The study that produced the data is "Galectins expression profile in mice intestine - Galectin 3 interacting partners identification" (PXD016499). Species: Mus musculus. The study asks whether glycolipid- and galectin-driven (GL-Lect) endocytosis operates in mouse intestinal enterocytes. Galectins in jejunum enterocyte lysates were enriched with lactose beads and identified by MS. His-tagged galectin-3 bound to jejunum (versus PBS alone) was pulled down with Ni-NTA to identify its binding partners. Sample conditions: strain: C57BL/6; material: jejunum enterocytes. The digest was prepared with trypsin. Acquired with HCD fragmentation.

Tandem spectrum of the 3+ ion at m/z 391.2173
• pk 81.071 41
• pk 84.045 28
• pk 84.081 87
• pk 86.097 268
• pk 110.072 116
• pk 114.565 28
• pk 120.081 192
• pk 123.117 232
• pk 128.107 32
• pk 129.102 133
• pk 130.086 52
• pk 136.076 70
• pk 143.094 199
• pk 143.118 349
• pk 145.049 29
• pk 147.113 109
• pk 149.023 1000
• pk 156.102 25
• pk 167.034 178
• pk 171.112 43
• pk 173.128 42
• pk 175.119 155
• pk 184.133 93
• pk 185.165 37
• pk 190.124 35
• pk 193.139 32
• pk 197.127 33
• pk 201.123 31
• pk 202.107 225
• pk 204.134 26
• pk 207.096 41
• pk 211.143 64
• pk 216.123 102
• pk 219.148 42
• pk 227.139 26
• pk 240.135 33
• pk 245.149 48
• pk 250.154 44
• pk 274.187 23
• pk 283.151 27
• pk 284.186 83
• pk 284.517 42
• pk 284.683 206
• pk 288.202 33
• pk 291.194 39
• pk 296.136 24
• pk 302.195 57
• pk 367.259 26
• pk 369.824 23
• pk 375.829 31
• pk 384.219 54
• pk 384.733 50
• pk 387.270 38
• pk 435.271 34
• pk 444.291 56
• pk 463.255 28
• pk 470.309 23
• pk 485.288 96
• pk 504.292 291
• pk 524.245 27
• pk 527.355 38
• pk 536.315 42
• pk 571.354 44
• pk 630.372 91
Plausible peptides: {"VFTGHWAVVR": "90%"}
PTMs: none
Monoisotopic mass: 1170.6298 Da
Mass error: +0.2 ppm
Explained intensity: 13%
Bond coverage: 6 of 9
Protein match: Endonuclease/exonuclease/phosphatase family domain-containing protein 1 (Eepd1, Q3TGW2)
Observed mass: 1170.630 Da
Assigned peaks:
175.12: y1
274.19: y2
444.29: y4
630.37: y5
384.22: y6(2+)
463.26: y8(2+)
219.15: a2
110.07: Imm-H
120.08: Imm-F